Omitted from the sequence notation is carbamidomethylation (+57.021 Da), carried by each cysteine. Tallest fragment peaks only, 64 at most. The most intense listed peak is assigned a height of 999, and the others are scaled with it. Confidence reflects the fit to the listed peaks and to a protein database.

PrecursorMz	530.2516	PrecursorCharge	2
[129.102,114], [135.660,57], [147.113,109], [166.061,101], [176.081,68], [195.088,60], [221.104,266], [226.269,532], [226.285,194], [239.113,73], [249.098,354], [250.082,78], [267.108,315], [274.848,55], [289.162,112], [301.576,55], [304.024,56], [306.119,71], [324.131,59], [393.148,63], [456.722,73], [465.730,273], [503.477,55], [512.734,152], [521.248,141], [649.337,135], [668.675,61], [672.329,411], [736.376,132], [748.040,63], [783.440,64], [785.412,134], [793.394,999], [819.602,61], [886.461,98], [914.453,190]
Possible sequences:
1) EHGSFNVGGR 0.99
Precursor error: -0.7 ppm; Bonds covered: 5 of 9; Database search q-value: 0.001; Measured neutral mass: 1058.489 Da
Fragment annotation: y3 at 289.162, y6 at 649.337, y7 at 736.376, y8 at 793.394, y9(2+) at 465.730, b2 at 267.108, b3 at 324.131, y9-18(2+) at 456.722, b2-18 at 249.098, b3-18 at 306.119, b4-18 at 393.148, a2 at 239.113, parent-18(2+) at 521.248, internal-HG at 195.088

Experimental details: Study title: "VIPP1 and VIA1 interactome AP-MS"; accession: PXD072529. Species in the dataset: Synechocystis sp. PCC 6803 and Chlamydomonas reinhardtii. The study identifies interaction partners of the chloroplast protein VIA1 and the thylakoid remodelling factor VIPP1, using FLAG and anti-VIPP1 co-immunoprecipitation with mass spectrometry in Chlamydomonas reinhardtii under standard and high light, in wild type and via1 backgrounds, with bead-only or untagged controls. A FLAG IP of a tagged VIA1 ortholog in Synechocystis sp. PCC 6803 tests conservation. Conditions of this sample: extract: co-immunoprecipitation eluate, in-gel trypsin digest. The digest was prepared with trypsin. Fragmentation: HCD.